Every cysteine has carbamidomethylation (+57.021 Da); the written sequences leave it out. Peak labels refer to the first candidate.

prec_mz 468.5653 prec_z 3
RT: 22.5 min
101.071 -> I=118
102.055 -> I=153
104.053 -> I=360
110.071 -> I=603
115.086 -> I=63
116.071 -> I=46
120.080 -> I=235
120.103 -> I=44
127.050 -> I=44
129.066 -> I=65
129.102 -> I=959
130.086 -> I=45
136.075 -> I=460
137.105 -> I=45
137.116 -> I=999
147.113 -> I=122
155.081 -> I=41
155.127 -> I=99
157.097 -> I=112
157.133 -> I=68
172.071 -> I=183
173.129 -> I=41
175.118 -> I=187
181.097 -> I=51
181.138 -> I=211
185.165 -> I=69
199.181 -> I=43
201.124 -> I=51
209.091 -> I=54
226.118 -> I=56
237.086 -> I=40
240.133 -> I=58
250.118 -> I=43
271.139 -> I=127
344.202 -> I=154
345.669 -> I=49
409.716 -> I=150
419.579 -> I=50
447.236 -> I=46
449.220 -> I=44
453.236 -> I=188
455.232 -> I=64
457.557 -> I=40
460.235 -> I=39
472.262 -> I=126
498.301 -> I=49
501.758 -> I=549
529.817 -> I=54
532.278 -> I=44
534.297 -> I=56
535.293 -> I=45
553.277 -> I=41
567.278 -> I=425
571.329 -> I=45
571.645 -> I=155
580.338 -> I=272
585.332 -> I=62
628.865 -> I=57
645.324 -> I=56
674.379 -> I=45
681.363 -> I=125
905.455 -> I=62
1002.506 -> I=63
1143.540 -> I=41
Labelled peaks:
y1-H2O: 129.102
H immonium: 110.071
y9++: 501.758
y10++: 567.278
M immonium: 104.053
F immonium: 120.080
y8++: 453.236
b2: 172.071
y7++: 409.716
b3: 271.139
y6: 681.363
y1: 147.113
y9: 1002.506
y8: 905.455
y5: 534.297
y12++: 645.324
y1-NH3: 130.086
Possible sequences:
1) NGVMPSHFSRGSK 99%
Modified residues: none
Formula: C59H94N20O18S
Precursor error: -2.5 ppm
Bonds covered: 9 of 12
Order not fixed by the main ion series: S9-S12

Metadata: Taxon: Homo sapiens. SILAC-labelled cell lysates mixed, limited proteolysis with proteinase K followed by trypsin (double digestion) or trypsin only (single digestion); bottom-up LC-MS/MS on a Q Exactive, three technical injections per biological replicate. Sample details: material: cell lysate; method: SILAC, Q Exactive; silac pair: MCF-10A vs MCF-7. Protein digestion was performed with trypsin. Tandem mass spectra were obtained by HCD.